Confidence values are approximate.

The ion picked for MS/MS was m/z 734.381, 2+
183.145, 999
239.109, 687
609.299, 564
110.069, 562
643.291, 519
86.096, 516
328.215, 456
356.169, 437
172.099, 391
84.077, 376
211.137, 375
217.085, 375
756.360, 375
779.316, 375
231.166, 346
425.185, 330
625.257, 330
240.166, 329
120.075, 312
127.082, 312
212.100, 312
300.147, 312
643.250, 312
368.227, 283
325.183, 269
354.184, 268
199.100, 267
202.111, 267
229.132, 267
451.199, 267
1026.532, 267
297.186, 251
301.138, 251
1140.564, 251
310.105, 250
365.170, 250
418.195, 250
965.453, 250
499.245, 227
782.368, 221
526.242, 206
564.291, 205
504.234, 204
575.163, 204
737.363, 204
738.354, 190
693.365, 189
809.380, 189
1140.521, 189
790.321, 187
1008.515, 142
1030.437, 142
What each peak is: b3 +FAH at 356.17 | b6 +TDA at 643.29 | b7 +I at 756.36 | b12 at 1140.56 | b7-H2O at 738.35 | b8-H2O at 809.38 | imm L/I at 86.10 | imm H at 110.07
Shortlist:
- FAHTDAIAQAGGPLV 0.90
Calculated monoisotopic mass: 1466.7518 Da
Bond coverage: 4 of 14
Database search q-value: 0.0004
Protein match: Phosphoenolpyruvate carboxykinase (ATP) (pckA, P54418)
Position in protein: 513-527
Organism: Bacillus subtilis

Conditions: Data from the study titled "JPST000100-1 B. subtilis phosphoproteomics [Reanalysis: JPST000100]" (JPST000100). The sample under study is from Bacillus subtilis. Sample details: extract: phosphopeptide enrichment. Proteins were proteolysed with trypsin. MS used: TripleTOF 5600.